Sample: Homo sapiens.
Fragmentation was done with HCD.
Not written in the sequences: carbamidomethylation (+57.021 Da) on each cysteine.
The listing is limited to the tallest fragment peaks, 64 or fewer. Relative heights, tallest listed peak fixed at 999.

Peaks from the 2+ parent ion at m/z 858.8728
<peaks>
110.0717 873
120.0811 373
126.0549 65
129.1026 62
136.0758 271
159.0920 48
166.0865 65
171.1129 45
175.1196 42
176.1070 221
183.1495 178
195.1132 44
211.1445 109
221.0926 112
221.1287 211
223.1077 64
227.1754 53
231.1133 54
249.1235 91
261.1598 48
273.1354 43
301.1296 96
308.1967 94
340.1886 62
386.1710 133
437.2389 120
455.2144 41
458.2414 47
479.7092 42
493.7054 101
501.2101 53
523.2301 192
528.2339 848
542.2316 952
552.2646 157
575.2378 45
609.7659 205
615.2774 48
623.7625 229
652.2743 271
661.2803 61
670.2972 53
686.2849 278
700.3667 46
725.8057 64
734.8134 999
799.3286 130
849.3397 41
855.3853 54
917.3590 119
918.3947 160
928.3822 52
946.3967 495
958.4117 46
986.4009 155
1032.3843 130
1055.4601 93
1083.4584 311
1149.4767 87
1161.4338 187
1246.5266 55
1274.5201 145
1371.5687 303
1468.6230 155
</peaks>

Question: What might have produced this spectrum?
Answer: FTPPLEDSCFHYGF
Certainty: high, 99%

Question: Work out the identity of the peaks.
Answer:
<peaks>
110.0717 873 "Imm-H"
120.0811 373 "Imm-F"
126.0549 65 "unknown"
129.1026 62 "unknown"
136.0758 271 "Imm-Y"
159.0920 48 "unknown"
166.0865 65 "y1+"
171.1129 45 "unknown"
175.1196 42 "unknown"
176.1070 221 "unknown"
183.1495 178 "int(PL-CO)"
195.1132 44 "int(PP)"
211.1445 109 "int(PL)"
221.0926 112 "int(YG)"
221.1287 211 "a2+"
223.1077 64 "y2+"
227.1754 53 "unknown"
231.1133 54 "b2-H2O+"
249.1235 91 "b2+"
261.1598 48 "unknown"
273.1354 43 "int(HY-CO)"
301.1296 96 "int(HY)"
308.1967 94 "int(PPL)"
340.1886 62 "int(PLE)"
386.1710 133 "y3+"
437.2389 120 "int(PPLE)"
455.2144 41 "int(PLED)"
458.2414 47 "unknown"
479.7092 42 "unknown"
493.7054 101 "unknown"
501.2101 53 "unknown"
523.2301 192 "y4+"
528.2339 848 "unknown"
542.2316 952 "unknown"
552.2646 157 "int(PPLED)"
575.2378 45 "unknown"
609.7659 205 "unknown"
615.2774 48 "unknown"
623.7625 229 "unknown"
652.2743 271 "unknown"
661.2803 61 "unknown"
670.2972 53 "y5+"
686.2849 278 "y11++"
700.3667 46 "unknown"
725.8057 64 "y12-H2O++"
734.8134 999 "y12++"
799.3286 130 "unknown"
849.3397 41 "unknown"
855.3853 54 "unknown"
917.3590 119 "y7+"
918.3947 160 "unknown"
928.3822 52 "unknown"
946.3967 495 "unknown"
958.4117 46 "unknown"
986.4009 155 "unknown"
1032.3843 130 "y8+"
1055.4601 93 "unknown"
1083.4584 311 "unknown"
1149.4767 87 "unknown"
1161.4338 187 "y9+"
1246.5266 55 "unknown"
1274.5201 145 "y10+"
1371.5687 303 "y11+"
1468.6230 155 "y12+"
</peaks>

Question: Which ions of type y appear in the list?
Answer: y1, y2, y3, y4, y5, y7, y8, y9, y10, y11 and y12.

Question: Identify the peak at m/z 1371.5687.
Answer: The annotation at m/z 1371.5687 is y11+, which stands for the last 11 residues (PLEDSCFHYGF), charge 1+.